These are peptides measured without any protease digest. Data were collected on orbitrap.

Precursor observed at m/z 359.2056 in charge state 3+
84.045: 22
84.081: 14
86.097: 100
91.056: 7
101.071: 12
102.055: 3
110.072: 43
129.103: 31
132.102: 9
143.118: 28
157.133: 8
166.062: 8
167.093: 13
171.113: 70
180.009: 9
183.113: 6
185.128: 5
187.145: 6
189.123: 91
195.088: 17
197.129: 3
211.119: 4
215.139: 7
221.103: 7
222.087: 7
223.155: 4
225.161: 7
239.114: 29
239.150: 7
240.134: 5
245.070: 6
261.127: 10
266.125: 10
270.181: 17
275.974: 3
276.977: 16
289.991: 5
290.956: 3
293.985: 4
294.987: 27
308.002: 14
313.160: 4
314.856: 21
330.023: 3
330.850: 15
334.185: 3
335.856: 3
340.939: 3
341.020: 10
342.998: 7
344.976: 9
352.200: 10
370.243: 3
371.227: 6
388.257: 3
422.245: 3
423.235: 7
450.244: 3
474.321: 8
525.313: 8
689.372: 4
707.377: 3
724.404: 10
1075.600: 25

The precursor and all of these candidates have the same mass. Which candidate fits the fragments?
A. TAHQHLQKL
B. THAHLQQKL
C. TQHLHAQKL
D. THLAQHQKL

D, i.e. THLAQHQKL.

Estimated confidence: 0.99
Fragment assignments:
86.097,imm(L/I)
110.072,imm(H)
239.114,b2
1075.600,p
84.045,imm(Q-NH3)
84.081,imm(K-NH3)
101.071,imm(Q)
352.200,b3
724.404,y6
132.102,y1
525.313,y4
221.103,b2-H2O
423.235,b4
371.227,y3-NH3
211.119,a2
450.244,internal-HLAQ
707.377,y6-NH3
370.243,y3-H2O
388.257,y3
334.185,b3-H2O